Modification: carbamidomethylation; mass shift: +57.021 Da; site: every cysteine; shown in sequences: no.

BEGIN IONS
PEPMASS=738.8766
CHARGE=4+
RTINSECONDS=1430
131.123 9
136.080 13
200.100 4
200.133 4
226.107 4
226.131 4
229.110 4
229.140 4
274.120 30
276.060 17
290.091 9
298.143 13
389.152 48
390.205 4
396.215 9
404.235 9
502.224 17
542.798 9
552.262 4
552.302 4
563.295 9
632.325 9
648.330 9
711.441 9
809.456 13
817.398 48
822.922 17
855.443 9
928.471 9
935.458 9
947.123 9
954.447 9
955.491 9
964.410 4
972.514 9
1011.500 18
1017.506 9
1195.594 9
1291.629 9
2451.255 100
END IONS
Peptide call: ICDIPQEKLNVYGGAVALGHPLGCSGAR - good
Mods: only the fixed ones
Chemical formula: C127H206N38O39S2
Calculated mass: 2951.4746 Da
Error: +0.9 ppm
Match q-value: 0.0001
Neutral mass: 2951.477 Da
Residues whose order the peaks leave open: P5-L9, N10-V16, A17-G19, P21-C24, S25-R28
Ion assignments: 274.120 [b2], 276.060 [internal CD], 389.152 [b3], 390.205 [y4], 502.224 [b4], 817.398 [y8], 855.443 [y25+++], 928.471 [y19++], 947.123 [y27+++], 954.447 [y9], 1195.594 [y12], 2451.255 [y24]

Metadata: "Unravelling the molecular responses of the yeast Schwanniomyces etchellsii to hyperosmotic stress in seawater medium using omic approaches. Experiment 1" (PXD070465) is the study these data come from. The sample: organism: Schwanniomyces etchellsii; strain: CECT 11406; material: yeast cells. Proteolytic enzyme: trypsin. Instrument: TripleTOF 6600+.